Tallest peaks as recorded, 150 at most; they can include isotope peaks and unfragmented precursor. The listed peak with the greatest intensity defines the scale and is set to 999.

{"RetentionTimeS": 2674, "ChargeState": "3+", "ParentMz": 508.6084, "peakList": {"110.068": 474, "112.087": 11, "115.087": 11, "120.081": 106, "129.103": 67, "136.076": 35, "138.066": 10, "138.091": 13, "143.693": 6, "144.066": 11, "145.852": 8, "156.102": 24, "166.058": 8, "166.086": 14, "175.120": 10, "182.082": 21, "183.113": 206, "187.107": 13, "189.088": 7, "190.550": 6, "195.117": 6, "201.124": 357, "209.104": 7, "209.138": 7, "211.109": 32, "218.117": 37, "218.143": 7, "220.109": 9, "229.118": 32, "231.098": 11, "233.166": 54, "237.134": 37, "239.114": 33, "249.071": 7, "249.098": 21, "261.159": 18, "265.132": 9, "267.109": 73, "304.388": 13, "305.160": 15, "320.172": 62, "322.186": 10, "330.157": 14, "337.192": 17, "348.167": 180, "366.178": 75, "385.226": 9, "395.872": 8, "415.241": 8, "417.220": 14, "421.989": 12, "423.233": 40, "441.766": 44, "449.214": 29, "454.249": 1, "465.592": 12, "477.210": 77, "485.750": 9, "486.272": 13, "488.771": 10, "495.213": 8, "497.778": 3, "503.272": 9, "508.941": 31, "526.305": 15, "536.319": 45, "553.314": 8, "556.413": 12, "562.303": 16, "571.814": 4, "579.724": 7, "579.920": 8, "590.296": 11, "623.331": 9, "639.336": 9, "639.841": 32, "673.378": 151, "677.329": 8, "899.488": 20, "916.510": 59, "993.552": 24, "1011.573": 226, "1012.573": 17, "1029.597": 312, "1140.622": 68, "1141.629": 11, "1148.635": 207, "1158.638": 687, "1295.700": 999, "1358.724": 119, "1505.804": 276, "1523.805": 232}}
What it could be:
1. EVHELSRHLTRF - near certain
Elemental formula: C67H106N22O19 | Cleavages seen: 11 of 11 | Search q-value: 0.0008 | Protein: Phosphatase and actin regulator 1 (PHACTR1, Q9C0D0) | Position in protein: 566-577 | Protein's organism: Homo sapiens | Neutral mass: 1522.803 Da | Residues the ladder does not order: none
Annotated peaks: imm(R-NH3) 112.09, imm(F) 120.08, y1 166.09, a2 201.12, int. VH-CO 209.14, b2-H2O 211.11, b2 229.12, int. VH 237.13, int. HE-CO 239.11, int. HE-H2O 249.10, int. HE 267.11, y2-NH3 305.16, y2 322.19, y5++ 337.19, b6++ 348.17, b3 366.18, y6++ 415.24, b7-H2O++ 417.22, y3 423.23, y11+++ 465.59, b4-H2O 477.21, b8-H2O++ 485.75, b4 495.21, y4 536.32, b5-H2O 590.30, y10-NH3++ 639.84, y5 673.38, b6-H2O 677.33, y7-NH3 899.49, y7 916.51, y8-H2O 1011.57, y8-H2O isotope 1012.57, y8 1029.60, y9-H2O 1140.62, y9-H2O isotope 1141.63, y9 1158.64, y10 1295.70, b11 1358.72, precursor 1523.81

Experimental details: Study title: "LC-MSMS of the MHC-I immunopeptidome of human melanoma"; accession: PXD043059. Taxon: Homo sapiens. The sample: extract: MHC class I immunoprecipitated peptides. The experiment did not involve protease digestion of the sample. MS/MS acquired on orbitrap.